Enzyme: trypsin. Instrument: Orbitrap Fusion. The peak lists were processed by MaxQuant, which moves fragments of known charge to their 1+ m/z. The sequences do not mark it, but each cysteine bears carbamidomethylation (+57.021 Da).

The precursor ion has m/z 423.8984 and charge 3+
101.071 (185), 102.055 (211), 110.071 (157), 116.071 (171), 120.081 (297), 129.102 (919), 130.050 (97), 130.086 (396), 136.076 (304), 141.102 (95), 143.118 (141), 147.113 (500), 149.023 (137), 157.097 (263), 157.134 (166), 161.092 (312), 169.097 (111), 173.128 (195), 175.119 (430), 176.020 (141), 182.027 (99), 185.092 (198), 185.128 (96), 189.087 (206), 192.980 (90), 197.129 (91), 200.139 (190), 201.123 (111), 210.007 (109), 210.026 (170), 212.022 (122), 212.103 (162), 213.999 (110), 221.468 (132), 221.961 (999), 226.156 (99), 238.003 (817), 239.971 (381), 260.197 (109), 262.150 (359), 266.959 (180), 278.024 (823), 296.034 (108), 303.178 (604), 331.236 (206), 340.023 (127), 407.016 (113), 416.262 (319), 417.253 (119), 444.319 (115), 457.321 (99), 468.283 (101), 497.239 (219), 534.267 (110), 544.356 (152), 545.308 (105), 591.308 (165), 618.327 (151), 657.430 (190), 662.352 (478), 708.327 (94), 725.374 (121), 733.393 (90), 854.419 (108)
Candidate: KPELEQELGAR
Reliability: good
Not ruled out: none
PTMs: none
Chemical formula: C54H92N16O19
Calculated monoisotopic mass: 1268.6725 Da
Precursor error: +0.7 ppm
Share of listed intensity explained: 16%
Backbone bonds with an ion: 6 of 10
Residues whose order the peaks leave open: K1-P2, E3-L4, E5-Q6, G9-A10
Interpreted peaks: [(101.071, "immonium Q"), (102.055, "immonium E"), (169.097, "b(3)-H2O++"), (175.119, "y(1)+"), (226.156, "b(2)+"), (303.178, "y(3)+"), (416.262, "y(4)+"), (468.283, "b(4)+"), (545.308, "y(5)+"), (725.374, "b(6)+"), (854.419, "b(7)+")]